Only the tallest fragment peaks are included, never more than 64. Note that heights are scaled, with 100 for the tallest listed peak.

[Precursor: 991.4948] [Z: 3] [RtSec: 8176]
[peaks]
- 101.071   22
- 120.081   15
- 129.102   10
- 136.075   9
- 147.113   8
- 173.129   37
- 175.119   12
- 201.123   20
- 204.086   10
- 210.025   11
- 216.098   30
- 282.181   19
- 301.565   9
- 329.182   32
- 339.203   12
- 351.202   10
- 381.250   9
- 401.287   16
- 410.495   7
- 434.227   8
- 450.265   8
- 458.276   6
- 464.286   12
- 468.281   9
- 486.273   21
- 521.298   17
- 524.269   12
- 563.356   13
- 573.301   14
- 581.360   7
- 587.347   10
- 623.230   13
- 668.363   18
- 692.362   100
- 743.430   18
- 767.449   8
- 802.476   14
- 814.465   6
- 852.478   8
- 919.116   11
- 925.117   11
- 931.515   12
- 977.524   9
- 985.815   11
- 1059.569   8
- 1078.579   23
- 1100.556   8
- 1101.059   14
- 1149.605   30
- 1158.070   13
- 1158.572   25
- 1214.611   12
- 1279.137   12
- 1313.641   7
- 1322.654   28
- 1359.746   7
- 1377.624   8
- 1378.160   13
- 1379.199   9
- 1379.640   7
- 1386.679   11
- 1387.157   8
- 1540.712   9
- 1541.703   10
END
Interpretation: SLQSEIDNLREQLEEEQESKADLLR, probability 99%
Calculated monoisotopic mass: 2971.4734 Da
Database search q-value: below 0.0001
Order not shown by the fragments: S1-L2, N8-E16, S19-K20, A21-D22
Fragment matches:
imm. Q: 101.071
a2: 173.129
y1: 175.119
b2: 201.123
b3: 329.182
y3: 401.287
y5: 587.347
y7: 802.476
y8: 931.515
precursor-NH3+++: 985.815
y9: 1059.569
y18++: 1100.556
y18++ iso1: 1101.059
y19++: 1158.070
y19++ iso1: 1158.572
y20++: 1214.611
y21++: 1279.137
y22-H2O++: 1313.641
y22++: 1322.654
y23-NH3++: 1378.160
y23++: 1386.679

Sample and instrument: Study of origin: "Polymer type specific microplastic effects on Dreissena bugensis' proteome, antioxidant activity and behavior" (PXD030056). The sample comes from Dreissena rostriformis bugensis. Protease for the digest: trypsin. Instrument of acquisition: Q Exactive HF-X.